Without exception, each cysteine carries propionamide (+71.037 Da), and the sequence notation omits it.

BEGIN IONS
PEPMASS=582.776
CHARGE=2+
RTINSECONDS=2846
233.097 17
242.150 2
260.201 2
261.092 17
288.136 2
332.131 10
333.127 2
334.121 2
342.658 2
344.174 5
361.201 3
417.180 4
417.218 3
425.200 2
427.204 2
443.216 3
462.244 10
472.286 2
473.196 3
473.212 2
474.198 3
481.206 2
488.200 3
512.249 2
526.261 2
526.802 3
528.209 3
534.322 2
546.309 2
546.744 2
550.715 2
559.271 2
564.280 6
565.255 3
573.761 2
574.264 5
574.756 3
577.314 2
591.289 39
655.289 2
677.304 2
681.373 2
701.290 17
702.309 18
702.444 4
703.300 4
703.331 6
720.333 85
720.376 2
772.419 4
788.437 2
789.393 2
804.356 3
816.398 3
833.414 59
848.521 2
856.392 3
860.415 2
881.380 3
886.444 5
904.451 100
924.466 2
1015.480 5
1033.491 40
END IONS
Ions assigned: 361.201 is y2, 462.244 is y3, 591.289 is y4, 720.333 is y5, 833.414 is y6, 417.218 is y6++, 904.451 is y7, 1033.491 is y8, 261.092 is b2, 332.131 is b3, 574.264 is b5, 703.300 is b6, 804.356 is b7, 344.174 is y2-NH3, 702.309 is y5-H2O, 816.398 is y6-NH3, 886.444 is y7-H2O, 1015.480 is y8-H2O, 427.204 is b4-H2O, 233.097 is a2, 573.761 is parent-H2O++, 288.136 is internal-TW, 417.180 is internal-ETW, 443.216 is internal-EALE
Sequences that fit:
- MEALEETWR | firm, 99%
Mods: none
Molecular formula: C50H77N13O17S
Calculated monoisotopic mass: 1163.5281 Da
Cleavages seen: 7 of 8
Source protein: Spectrin alpha chain, non-erythrocytic 1 (SPTAN1, Q13813)
Protein's organism: Homo sapiens
Termini: one end was not made by the enzyme

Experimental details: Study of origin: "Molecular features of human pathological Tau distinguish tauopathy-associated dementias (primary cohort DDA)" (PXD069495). The sample is from Homo sapiens. Conditions of this sample: material: cerebral cortex; clinical group: chronic traumatic encephalopathy; extract: sarkosyl-insoluble fraction. Enzymatic digestion was performed using trypsin. MS used: timsTOF Pro.